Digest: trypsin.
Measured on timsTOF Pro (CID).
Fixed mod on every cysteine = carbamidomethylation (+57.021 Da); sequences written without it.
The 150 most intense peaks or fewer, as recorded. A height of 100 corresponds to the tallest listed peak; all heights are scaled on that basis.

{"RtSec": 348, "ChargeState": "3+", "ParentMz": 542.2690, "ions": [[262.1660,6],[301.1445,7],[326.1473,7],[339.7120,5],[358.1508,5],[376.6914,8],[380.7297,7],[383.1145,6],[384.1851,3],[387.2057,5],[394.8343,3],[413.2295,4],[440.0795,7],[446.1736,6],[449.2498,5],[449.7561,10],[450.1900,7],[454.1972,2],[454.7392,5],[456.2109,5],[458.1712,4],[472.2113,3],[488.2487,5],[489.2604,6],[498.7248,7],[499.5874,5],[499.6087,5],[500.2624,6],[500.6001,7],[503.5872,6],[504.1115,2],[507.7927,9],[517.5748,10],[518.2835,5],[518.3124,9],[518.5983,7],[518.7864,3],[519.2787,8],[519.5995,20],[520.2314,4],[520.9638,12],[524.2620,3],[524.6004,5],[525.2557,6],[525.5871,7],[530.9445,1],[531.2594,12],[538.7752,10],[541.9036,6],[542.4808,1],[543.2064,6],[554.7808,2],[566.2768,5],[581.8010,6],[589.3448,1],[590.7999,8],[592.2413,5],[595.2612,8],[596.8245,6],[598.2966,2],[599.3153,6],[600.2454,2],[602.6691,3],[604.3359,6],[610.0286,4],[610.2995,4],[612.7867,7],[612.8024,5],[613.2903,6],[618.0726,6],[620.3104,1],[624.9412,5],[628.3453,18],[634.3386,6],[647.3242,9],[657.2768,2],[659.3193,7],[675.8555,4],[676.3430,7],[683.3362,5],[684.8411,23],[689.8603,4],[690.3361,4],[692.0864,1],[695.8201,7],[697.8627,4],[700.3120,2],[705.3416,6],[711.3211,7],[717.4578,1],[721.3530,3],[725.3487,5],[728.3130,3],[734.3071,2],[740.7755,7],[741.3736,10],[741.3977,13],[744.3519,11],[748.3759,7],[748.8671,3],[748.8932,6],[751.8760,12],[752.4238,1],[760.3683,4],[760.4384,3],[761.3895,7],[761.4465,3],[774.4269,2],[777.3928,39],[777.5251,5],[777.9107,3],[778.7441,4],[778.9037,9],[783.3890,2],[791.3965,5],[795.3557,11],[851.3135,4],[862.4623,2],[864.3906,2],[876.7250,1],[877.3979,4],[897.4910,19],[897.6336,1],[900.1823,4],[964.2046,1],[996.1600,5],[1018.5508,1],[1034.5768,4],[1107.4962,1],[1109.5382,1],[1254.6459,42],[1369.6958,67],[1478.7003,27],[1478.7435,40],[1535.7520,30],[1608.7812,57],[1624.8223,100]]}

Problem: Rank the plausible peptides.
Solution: AGQNGYHHRTELNK
Confidence: 0.99

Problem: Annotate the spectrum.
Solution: 449.2498 y7++, 499.5874 y12+++, 518.5983 y13+++, 524.2620 internal HRTE, 590.7999 y9-NH3++, 599.3153 y9++, 604.3359 y5+, 728.3130 b7+, 760.4384 y6+, 761.4465 y6+ 13C, 777.3928 y13++, 897.4910 y7+, 1254.6459 y10+, 1478.7003 b13+, 1478.7435 y12-H2O+, 1535.7520 y13-H2O+